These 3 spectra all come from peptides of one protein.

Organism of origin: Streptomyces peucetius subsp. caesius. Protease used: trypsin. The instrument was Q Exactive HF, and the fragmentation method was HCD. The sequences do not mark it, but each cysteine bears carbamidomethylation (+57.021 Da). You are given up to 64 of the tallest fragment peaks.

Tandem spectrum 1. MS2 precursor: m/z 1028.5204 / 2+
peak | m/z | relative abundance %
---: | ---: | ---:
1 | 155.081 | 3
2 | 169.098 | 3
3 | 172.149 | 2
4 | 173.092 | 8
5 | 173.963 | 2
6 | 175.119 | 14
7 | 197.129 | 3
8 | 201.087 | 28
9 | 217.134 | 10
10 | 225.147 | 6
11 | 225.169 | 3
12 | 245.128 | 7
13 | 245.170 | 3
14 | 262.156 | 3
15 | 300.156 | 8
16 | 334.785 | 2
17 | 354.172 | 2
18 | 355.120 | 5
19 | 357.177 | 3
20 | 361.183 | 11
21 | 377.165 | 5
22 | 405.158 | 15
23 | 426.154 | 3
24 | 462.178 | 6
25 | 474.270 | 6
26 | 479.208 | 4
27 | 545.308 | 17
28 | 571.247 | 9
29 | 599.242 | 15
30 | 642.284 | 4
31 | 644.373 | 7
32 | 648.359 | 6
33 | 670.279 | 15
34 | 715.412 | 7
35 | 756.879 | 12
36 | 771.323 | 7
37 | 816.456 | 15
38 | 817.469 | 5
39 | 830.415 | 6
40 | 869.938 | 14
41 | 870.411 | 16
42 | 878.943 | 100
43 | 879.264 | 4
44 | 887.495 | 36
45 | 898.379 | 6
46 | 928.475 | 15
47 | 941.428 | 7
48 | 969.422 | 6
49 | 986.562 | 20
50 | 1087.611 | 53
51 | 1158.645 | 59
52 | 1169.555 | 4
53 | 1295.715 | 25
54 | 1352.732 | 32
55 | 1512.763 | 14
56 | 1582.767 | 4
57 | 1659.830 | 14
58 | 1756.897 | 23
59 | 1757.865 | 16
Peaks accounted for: y1 at 175.119, y3 at 361.183, y4 at 474.270, y5 at 545.308, y6 at 644.373, y7 at 715.412, y8 at 816.456, y9 at 887.495, y10 at 986.562, y11 at 1087.611, y12 at 1158.645, y13 at 1295.715, y13²⁺ at 648.359, y14 at 1352.732, y15 at 1512.763, y15²⁺ at 756.879, y16 at 1659.830, y16²⁺ at 830.415, y17 at 1756.897, y17²⁺ at 878.943, y18²⁺ at 928.475, b2 at 201.087, b3 at 300.156, b8 at 898.379, b9 at 969.422, b11 at 1169.555, b16 at 1582.767, y17-H2O²⁺ at 869.938, a2 at 173.092, a9 at 941.428, int(VP) at 197.129, int(PF-CO) at 217.134, int(PF) at 245.128, int(CGH) at 355.120, int(PFC) at 405.158, int(CGHA) at 426.154, int(PFCG) at 462.178, int(PFCGH) at 599.242, int(PFCGHA) at 670.279
Peptide: AEVPFCGHATVATAVALGER (prob. 99%)

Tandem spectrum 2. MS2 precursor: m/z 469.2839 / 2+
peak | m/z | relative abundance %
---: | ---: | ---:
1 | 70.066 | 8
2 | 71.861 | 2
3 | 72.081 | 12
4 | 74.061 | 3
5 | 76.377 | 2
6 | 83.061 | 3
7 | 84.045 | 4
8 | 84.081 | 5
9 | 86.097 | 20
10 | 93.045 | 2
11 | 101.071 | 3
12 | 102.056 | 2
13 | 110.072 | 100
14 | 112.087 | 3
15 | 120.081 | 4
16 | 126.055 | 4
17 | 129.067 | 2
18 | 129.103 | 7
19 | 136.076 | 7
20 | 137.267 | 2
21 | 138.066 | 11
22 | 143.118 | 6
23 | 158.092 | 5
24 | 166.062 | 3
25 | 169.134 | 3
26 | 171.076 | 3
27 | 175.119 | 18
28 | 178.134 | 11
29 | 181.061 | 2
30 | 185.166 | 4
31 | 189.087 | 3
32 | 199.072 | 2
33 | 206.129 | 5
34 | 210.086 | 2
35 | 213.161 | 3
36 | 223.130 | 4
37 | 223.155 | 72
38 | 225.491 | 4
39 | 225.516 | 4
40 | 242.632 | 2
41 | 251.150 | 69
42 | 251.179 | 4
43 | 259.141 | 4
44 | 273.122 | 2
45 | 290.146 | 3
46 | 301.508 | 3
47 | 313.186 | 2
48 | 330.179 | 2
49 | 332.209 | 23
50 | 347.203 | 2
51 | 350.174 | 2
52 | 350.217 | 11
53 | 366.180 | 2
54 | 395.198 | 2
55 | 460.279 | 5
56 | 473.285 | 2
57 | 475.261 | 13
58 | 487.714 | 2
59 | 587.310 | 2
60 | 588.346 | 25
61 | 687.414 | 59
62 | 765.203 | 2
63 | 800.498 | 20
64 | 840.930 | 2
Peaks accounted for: y1 at 175.119, y3 at 347.203, y5 at 475.261, y6 at 588.346, y7 at 687.414, y8 at 800.498, b2 at 251.150, b3 at 350.217, y1-NH3 at 158.092, y2-NH3 at 259.141, y3-NH3 at 330.179, b3-H2O at 332.209, a2 at 223.155, parent-H2O²⁺ at 460.279, int(GA-CO) at 101.071, int(GA) at 129.067, int(LV-CO) at 185.166, int(LV) at 213.161, int(LGAA) at 313.186, V immonium at 72.081, T immonium at 74.061, L/I immonium at 86.097, H immonium at 110.072, R-NH3 immonium at 112.087
Peptide: HLVLGAATR (prob. 99%)

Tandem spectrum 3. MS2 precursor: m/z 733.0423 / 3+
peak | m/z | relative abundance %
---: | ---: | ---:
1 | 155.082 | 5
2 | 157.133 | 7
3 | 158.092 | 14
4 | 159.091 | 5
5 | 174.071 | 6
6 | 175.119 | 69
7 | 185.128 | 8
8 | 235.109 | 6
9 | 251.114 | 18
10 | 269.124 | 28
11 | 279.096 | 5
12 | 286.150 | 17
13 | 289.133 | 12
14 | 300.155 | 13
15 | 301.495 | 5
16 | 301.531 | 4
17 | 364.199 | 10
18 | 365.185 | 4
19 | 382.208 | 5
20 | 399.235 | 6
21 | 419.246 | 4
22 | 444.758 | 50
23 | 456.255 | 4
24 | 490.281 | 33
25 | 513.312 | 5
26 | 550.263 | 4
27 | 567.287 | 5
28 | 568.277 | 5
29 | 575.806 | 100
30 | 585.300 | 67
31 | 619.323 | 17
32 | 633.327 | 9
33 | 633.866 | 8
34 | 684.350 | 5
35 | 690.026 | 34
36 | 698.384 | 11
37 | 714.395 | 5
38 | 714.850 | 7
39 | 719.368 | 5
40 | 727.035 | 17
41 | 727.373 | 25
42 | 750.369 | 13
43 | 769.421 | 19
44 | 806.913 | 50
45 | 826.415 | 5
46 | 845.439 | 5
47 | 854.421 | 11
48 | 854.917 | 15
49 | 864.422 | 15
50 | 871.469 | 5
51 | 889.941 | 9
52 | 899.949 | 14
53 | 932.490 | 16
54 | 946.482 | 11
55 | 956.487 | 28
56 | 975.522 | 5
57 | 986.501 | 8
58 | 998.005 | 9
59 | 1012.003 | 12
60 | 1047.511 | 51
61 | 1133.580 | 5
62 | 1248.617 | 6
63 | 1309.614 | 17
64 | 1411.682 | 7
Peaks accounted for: y1 at 175.119, y3 at 419.246, y4 at 490.281, y5 at 619.323, y7²⁺ at 444.758, y9²⁺ at 575.806, y11²⁺ at 714.850, y12²⁺ at 750.369, y13²⁺ at 806.913, y14²⁺ at 864.422, y15²⁺ at 899.949, y16²⁺ at 956.487, y17³⁺ at 690.026, b2 at 286.150, b3 at 399.235, b5 at 585.300, b6 at 698.384, b7 at 769.421, b8 at 932.490, b9 at 1047.511, b11 at 1309.614, b14²⁺ at 854.421, b15²⁺ at 889.941, b16²⁺ at 946.482, b17²⁺ at 1012.003, y1-NH3 at 158.092, y2-NH3 at 289.133, y6-H2O at 714.395, y8-NH3 at 986.501, y9-NH3 at 1133.580, y10-NH3 at 1248.617, y11-NH3 at 1411.682, b2-NH3 at 269.124, b3-NH3 at 382.208, b5-H2O at 567.287, b5-NH3 at 568.277, parent-H2O³⁺ at 727.035, parent-NH3³⁺ at 727.373, int(LA-CO) at 157.133, int(LA) at 185.128, int(AY) at 235.109, int(YD) at 279.096, int(LAD) at 300.155, int(RLAD) at 456.255, b14²⁺ M+1 at 854.917
Peptide: ERLADLAYDFDRLEALMR (prob. 99%)

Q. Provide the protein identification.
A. PhzF family phenazine biosynthesis protein (OGH68_30175, A0ABY6IEA9).

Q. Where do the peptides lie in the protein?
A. AEVPFCGHATVATAVALGER (76-95), HLVLGAATR (169-177), ERLADLAYDFDRLEALMR (178-195).

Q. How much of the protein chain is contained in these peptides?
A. Coverage: 47 of 288 residues, 16%.